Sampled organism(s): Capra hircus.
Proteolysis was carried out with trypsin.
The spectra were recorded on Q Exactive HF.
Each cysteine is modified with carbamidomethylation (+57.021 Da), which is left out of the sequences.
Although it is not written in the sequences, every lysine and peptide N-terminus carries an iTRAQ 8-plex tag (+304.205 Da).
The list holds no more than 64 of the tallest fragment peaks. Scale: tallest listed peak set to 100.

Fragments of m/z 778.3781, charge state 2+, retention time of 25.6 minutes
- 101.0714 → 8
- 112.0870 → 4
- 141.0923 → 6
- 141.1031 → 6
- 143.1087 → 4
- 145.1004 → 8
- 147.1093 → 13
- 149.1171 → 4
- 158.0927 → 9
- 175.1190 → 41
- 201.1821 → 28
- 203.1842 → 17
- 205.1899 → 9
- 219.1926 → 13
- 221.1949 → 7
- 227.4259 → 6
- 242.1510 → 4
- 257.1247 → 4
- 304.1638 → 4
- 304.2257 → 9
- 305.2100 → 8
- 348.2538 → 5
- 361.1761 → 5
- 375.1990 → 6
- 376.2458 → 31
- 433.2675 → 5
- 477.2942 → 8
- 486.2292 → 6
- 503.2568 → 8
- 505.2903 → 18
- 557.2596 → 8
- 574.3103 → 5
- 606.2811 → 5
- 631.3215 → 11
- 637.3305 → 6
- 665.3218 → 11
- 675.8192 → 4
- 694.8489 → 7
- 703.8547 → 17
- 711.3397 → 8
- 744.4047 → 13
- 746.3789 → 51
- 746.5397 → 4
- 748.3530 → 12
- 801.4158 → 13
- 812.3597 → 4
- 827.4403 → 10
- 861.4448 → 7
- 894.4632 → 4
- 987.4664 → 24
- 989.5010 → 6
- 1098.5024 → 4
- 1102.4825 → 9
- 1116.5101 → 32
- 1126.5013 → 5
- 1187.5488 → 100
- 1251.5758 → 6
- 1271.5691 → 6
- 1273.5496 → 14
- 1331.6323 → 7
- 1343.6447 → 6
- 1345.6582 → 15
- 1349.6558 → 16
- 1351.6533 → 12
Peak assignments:
  175.1190 y1 +R
  304.1638 y2 +E
  375.1990 y3 +A
  503.2568 y4 +Q
  631.3215 y5 +Q
  744.4047 y6 +L
  376.2458 b1 +A
  505.2903 b2 +E
  665.3218 b3 +C
  812.3597 b4 +M(ox)
  158.0927 y1-NH3
  486.2292 y4-NH3
  827.4403 y7-CH4SO
  987.4664 y8-CH4SO
  1116.5101 y9-CH4SO
  861.4448 b5-CH4SO
  989.5010 b6-CH4SO
  348.2538 a1
  477.2942 a2
  637.3305 a3
  746.3789 prec-CH4SO++
  101.0714 Imm-Q
  112.0870 Imm-R-NH3
Peptide matches:
1. AECM(ox)LQQAER - 99%
PTMs: oxidation on M4; Calculated monoisotopic mass: 1554.7437 Da; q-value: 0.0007; Stretches of unproven order: none